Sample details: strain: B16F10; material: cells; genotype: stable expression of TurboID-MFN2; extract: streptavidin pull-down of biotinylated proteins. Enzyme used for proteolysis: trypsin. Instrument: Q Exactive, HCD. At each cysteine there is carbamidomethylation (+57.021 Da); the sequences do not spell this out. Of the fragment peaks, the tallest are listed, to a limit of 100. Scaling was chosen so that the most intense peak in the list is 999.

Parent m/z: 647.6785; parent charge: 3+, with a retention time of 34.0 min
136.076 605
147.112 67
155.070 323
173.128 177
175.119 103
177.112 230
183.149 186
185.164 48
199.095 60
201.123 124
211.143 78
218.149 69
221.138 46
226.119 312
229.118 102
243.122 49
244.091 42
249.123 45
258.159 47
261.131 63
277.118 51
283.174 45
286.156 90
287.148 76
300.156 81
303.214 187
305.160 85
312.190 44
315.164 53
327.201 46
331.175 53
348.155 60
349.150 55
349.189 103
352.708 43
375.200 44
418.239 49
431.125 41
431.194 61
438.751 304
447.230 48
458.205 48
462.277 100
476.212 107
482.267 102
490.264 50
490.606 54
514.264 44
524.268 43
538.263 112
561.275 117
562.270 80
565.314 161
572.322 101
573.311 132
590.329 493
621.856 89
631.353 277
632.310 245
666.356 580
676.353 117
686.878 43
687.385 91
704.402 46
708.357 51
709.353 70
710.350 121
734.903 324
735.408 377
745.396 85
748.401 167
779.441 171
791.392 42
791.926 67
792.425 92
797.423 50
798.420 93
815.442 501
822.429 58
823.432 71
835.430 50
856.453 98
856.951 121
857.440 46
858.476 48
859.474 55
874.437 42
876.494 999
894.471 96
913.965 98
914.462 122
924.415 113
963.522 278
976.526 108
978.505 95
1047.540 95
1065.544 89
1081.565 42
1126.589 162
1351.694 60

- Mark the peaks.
  m/z 147.11: y1
m/z 303.21: y2
m/z 418.24: y3
m/z 565.31: y4
m/z 666.36: y5
m/z 779.44: y6
m/z 876.49: y7
m/z 438.75: y7²⁺
m/z 963.52: y8
m/z 482.27: y8²⁺
m/z 1126.59: y9
m/z 1351.69: y11
m/z 676.35: y11²⁺
m/z 590.33: b5
m/z 687.39: b6
m/z 815.44: b7
m/z 978.51: b8
m/z 1065.54: b9
m/z 858.48: y7-H2O
m/z 859.47: y7-NH3
m/z 258.16: b2-H2O
m/z 572.32: b5-H2O
m/z 797.42: b7-H2O
m/z 798.42: b7-NH3
m/z 524.27: b9-H2O²⁺
m/z 173.13: internal SL-CO
m/z 183.15: internal LP-CO
m/z 201.12: internal SL
m/z 211.14: internal LP
m/z 226.12: internal PQ
m/z 249.12: internal TF
m/z 312.19: internal PIT
m/z 315.16: internal NSL
m/z 348.16: internal YSP
m/z 349.15: internal FNS
m/z 476.21: internal PQYS
m/z 136.08: Imm-Y

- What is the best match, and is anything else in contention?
  KFNSLPQYSPITFDRK
Posterior probability: 0.99
Likely interfering peptide: VWLDPNETNEIANANSR [z=3] - y1 175.12, b2 286.16, y4 447.23, b4 514.26, y5 561.28, y6 632.31, y7 745.40, y8 874.44